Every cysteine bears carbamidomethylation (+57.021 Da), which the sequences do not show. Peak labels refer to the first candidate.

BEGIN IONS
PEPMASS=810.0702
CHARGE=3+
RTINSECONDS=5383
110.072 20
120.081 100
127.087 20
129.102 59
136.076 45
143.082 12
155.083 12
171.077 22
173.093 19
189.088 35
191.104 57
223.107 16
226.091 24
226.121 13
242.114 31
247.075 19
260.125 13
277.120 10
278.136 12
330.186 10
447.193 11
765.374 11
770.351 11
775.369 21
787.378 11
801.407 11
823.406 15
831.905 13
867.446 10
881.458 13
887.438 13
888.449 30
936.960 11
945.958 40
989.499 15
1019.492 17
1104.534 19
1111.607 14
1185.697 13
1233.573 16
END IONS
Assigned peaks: 191.104 (y2 +TA) | 278.136 (y3 +S) | 247.075 (b2 +MD) | 447.193 (b4 +VT) | 775.369 (b7 +AKE) | 888.449 (b8 +L) | 989.499 (b9 +T) | 1104.534 (b10 +D) | 1233.573 (b11 +E) | 831.905 (b15^2+) | 945.958 (b17^2+ +VE) | 1019.492 (b18^2+ +F) | 173.093 (y2-H2O) | 260.125 (y3-H2O) | 787.378 (b14-H2O^2+) | 936.960 (b17-H2O^2+) | 171.077 (internal-ST-H2O) | 189.088 (internal-ST) | 277.120 (internal-EF) | 120.081 (imm(F))
First choice: MDVTAKELTDEKETAVEFLSTA - 0.99
PTMs: none
Elemental formula: C104H170N24O40S
Calculated monoisotopic mass: 2427.1727 Da
Precursor mass error: +6.6 ppm
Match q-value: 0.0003
Protein: Malate dehydrogenase (MDH1, A0A6J0UFW8)
Protein's organism: Pogona vitticeps
Order not fixed by the main ion series: M1-D2, V3-T4, A5-E7, K12-A15, V16-E17, T21-A22

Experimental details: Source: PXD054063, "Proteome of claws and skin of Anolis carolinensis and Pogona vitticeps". The study covers Anolis carolinensis and Pogona vitticeps. The sample: material: back skin. Enzyme used for proteolysis: trypsin. Instrument = Orbitrap Exploris 480; fragmentation = HCD.